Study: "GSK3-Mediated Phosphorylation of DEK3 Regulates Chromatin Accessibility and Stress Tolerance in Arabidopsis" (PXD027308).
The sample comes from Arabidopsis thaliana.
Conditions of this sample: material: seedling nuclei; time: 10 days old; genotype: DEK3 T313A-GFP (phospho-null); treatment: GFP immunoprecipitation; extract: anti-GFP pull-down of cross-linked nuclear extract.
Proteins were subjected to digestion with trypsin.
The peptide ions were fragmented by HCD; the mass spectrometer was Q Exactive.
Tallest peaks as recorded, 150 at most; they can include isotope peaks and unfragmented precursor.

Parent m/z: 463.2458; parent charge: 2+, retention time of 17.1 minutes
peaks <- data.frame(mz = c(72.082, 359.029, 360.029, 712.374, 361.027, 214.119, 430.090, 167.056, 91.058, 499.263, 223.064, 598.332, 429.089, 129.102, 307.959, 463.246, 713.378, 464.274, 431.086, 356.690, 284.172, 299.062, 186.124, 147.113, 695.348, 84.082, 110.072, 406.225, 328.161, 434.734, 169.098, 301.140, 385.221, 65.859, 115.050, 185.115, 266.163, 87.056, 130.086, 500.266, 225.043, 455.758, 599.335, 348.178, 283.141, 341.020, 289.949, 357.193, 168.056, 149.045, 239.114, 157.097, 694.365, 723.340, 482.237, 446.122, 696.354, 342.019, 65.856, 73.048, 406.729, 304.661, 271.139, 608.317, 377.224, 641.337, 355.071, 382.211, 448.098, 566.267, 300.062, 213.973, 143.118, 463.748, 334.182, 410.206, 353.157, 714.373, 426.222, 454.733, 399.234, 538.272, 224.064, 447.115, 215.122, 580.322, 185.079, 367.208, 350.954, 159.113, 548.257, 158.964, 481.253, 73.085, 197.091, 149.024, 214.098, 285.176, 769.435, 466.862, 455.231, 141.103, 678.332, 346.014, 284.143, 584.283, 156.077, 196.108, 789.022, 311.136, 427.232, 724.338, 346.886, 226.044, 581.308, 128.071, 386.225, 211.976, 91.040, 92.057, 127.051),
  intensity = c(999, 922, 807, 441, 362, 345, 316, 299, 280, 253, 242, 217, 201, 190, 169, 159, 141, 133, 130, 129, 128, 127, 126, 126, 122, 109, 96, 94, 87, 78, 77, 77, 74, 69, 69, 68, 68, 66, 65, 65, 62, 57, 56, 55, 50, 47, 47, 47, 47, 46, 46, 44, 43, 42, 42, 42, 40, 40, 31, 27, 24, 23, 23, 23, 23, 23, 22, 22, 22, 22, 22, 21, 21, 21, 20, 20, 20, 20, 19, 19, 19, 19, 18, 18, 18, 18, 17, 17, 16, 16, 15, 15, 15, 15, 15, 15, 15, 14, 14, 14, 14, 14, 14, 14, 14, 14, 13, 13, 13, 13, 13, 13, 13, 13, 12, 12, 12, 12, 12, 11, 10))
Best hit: GGVNVNTHK (99%)
PTMs: none | Chemical formula: C38H64N14O13 | Calculated mass: 924.4777 Da | Backbone bonds with an ion: 8 of 8 | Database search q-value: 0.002 | Stretches of unproven order: none
Peak annotations:
m/z 72.082: imm V
m/z 712.374: y6+
m/z 214.119: b3+
m/z 499.263: y4+
m/z 598.332: y5+
m/z 129.102: y1-H2O+
m/z 463.246: precursor++
m/z 713.378: y6+ isotope
m/z 356.690: y6++
m/z 284.172: y2+
m/z 186.124: a3+
m/z 147.113: y1+
m/z 695.348: y6-NH3+
m/z 84.082: imm K-NH3
m/z 110.072: imm H
m/z 406.225: y7++
m/z 328.161: b4+
m/z 434.734: y8++
m/z 385.221: y3+
m/z 115.050: b2+
m/z 266.163: y2-H2O+
m/z 87.056: a2+
m/z 130.086: y1-NH3+
m/z 500.266: y4+ isotope
m/z 599.335: y5+ isotope
m/z 348.178: y6-NH3++
m/z 357.193: y6++ isotope
m/z 239.114: internal TH
m/z 157.097: internal GV
m/z 694.365: y6-H2O+
m/z 482.237: y4-NH3+
m/z 696.354: y6-NH3+ isotope
m/z 406.729: y7++ isotope
m/z 271.139: internal GVN
m/z 463.748: precursor++ isotope
m/z 410.206: b5-NH3+
m/z 353.157: internal NTH
m/z 426.222: y8-NH3++
m/z 454.733: precursor-NH3++
m/z 399.234: a5+
m/z 215.122: b3+ isotope
m/z 580.322: y5-H2O+
m/z 367.208: y3-H2O+
m/z 481.253: y4-H2O+
m/z 73.085: imm V isotope
m/z 285.176: y2+ isotope
m/z 455.231: precursor-NH3++ isotope
m/z 196.108: b3-H2O+
m/z 311.136: b4-NH3+
m/z 427.232: b5+
m/z 581.308: y5-NH3+
m/z 386.225: y3+ isotope